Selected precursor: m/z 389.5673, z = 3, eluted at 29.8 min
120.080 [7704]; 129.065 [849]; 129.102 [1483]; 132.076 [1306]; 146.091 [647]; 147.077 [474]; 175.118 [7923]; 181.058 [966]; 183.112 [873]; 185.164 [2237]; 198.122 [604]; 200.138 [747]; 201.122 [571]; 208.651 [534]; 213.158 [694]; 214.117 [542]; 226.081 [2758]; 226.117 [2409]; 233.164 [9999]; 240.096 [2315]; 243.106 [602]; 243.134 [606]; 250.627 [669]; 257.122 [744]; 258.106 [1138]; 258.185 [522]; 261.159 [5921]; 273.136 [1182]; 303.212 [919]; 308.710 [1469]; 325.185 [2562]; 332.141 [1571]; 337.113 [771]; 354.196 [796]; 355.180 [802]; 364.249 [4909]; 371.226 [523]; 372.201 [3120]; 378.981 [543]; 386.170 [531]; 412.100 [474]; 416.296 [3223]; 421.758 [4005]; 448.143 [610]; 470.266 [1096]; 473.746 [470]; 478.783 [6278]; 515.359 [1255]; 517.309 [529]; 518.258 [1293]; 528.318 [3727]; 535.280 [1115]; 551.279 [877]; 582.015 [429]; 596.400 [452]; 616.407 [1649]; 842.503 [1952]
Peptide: PQVPETVLKR
Estimated probability: 99%
Mods: none
Elemental formula: C52H91N15O15
Mass error: -1.6 ppm
Explained intensity: 29%
Bonds covered: 7 of 9
Protein: Large ribosomal subunit protein uL30 (rpl-7, O01802)
Protein positions: 8-17
Organism: Caenorhabditis elegans
Observed mass: 1165.680 Da
Peptide ends: one end was not made by the enzyme
Residues the ladder does not order: P1-Q2, P4-E5
Fragment annotation: y(1) (175.118) | a(2) (198.122) | y(3)-NH3^2 (200.138) | y(3)^2 (208.651) | b(2) (226.117) | y(4)^2 (258.185) | y(2) (303.212) | y(5)^2 (308.710) | b(3) (325.185) | y(3) (416.296) | y(7)^2 (421.758) | y(4) (515.359) | b(5) (551.279) | y(5) (616.407) | y(7) (842.503)

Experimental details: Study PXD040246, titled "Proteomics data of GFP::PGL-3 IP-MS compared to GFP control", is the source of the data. Species sampled: Caenorhabditis elegans. Sample conditions: material: embryos; treatment: heat stress (26 °C); extract: GFP-Trap immunoprecipitation. The peptides result from digestion with trypsin. Tandem mass spectra were obtained on Orbitrap Exploris 480 by means of HCD fragmentation.